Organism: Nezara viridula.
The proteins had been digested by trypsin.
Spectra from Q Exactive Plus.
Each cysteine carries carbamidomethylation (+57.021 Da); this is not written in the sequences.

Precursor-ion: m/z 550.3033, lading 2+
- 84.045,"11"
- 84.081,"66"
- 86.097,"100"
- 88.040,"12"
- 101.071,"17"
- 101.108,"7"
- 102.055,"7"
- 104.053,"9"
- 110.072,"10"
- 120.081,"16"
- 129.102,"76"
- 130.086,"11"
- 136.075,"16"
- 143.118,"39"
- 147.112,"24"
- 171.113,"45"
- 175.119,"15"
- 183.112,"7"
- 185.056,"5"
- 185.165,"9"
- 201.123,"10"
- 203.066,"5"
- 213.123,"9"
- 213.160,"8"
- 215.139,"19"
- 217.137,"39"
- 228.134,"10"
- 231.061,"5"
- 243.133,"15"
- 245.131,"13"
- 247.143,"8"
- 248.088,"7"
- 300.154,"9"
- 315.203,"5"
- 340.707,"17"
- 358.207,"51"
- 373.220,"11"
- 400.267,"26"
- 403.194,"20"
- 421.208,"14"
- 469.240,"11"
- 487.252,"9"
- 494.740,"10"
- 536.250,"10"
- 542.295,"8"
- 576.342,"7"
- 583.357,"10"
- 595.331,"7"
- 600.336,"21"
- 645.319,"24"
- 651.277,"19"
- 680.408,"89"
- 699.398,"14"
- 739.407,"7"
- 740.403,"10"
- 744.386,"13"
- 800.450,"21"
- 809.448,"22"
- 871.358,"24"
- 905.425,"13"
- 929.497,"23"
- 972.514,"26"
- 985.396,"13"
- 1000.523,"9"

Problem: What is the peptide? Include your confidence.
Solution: VAETVLEPNK [confident]

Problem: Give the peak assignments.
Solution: 84.05 (Imm-E-H2O); 84.08 (Imm-K-NH3); 86.10 (Imm-L/I); 101.11 (Imm-K); 102.06 (Imm-E); 129.10 (y1-H2O+); 130.09 (y1-NH3+); 143.12 (a2+); 147.11 (y1+); 171.11 (b2+); 300.15 (b3+); 358.21 (y3+); 469.24 (y4-H2O+); 487.25 (y4+); 600.34 (y5+); 699.40 (y6+); 800.45 (y7+); 929.50 (y8+); 1000.52 (y9+)